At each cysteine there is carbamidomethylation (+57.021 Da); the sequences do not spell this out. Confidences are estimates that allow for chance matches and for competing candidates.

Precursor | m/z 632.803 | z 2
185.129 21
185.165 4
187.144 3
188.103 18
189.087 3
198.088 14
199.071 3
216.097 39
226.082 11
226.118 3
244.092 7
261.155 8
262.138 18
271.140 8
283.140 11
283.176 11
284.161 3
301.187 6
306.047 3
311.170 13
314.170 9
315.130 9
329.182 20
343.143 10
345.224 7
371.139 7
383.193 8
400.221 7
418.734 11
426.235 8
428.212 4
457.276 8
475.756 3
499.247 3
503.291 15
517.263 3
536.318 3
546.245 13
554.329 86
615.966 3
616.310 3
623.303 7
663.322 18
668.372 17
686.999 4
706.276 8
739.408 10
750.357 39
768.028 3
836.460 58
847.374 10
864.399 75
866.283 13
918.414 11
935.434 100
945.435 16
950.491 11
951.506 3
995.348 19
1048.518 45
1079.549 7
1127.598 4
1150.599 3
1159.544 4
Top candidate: NTLANSCGTGIR as its M+1 isotope
Chance of being right: 0.90
Not ruled out: none
Modifications: only the fixed ones
Formula: C49H86N18O19S
Calculated mass: 1262.6037 Da
Observed mass: 1263.591 Da (M+1 peak)
Identified fragments: y_3 = 345.224, y_5 = 503.291, y_6 = 663.322, y_7 = 750.357, y_8 = 864.399, y_9 = 935.434, y_10 = 1048.518, b_2 = 216.097, b_3 = 329.182, b_4 = 400.221, y_8-17 = 847.374, y_9-17 = 918.414, b_2-18 = 198.088, b_2-17 = 199.071, b_3-18 = 311.170, b_4-17 = 383.193, a_2 = 188.103, a_3 = 301.187, prec-18^2+ = 623.303, LA internal = 185.129

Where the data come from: The specimen is from Homo sapiens. Conditions of this sample: material: cell lysate tryptic digest; method: 1D RP UHPLC-MS/MS, 480 min gradient. Peptides were produced with trypsin as the protease. Fragmentation type: HCD.